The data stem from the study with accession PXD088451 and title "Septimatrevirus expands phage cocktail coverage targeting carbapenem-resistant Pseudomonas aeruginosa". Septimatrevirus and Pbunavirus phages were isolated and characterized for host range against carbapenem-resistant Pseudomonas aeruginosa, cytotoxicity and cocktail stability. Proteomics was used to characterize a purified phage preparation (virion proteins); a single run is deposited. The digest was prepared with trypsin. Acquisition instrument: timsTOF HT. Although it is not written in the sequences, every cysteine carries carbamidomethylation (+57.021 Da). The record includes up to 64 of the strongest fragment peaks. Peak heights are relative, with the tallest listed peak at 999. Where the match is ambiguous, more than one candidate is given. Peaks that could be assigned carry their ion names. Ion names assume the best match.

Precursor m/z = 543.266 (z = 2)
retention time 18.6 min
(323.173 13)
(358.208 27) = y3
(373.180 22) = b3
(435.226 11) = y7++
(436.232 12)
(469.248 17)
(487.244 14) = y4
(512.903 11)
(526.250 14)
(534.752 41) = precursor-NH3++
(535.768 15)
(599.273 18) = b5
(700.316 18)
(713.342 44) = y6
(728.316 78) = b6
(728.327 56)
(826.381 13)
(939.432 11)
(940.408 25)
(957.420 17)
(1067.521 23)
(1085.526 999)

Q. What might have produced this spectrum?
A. {"SERPEEPNK": "99%"}